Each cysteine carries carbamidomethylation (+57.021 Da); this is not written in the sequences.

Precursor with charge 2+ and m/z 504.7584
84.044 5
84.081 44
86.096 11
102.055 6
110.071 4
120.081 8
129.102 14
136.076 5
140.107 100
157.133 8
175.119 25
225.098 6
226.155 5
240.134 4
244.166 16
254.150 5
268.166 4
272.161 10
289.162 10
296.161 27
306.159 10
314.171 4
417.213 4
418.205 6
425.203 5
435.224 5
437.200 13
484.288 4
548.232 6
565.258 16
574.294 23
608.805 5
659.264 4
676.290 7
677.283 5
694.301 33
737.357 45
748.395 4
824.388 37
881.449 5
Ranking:
#1 K[Propionyl]SYGVENR: weak
#2 [Propionyl]-KSYGVENR: very weak
Protein's organism: Homo sapiens
Precursor neutral mass: 1007.502 Da
Peaks accounted for (best match): 175.12 = y1, 289.16 = y2, 418.21 = y3, 574.29 = y5, 737.36 = y6, 824.39 = y7, 272.16 = b2, 435.22 = b3, 296.16 = b5++, 254.15 = b2-H2O, 417.21 = b3-H2O, 157.13 = a1, 244.17 = a2, 84.04 = imm(E-H2O), 102.06 = imm(E), 136.08 = imm(Y)

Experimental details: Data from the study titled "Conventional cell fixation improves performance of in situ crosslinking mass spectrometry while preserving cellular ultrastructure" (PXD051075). Organisms in this study: Escherichia coli and Homo sapiens. Live, formaldehyde-fixed or fixed+permeabilized A549 cells labeled with 1 mM NHS ester for 30 min, Tris-quenched, formaldehyde reversed by boiling, SP3 cleanup, trypsin digest, C18 ZipTip; nanoLC C18 50 cm, Orbitrap Eclipse DDA stepped HCD. Sample conditions: strain: A549; material: cells; treatment: 4% formaldehyde fixation; dose: 1 mM labeling reagent; time: 30 min labeling; medium: Ham's F-12K with 10% FBS. Proteolysis: trypsin. Instrument used: Orbitrap Eclipse. Fragmentation used: HCD.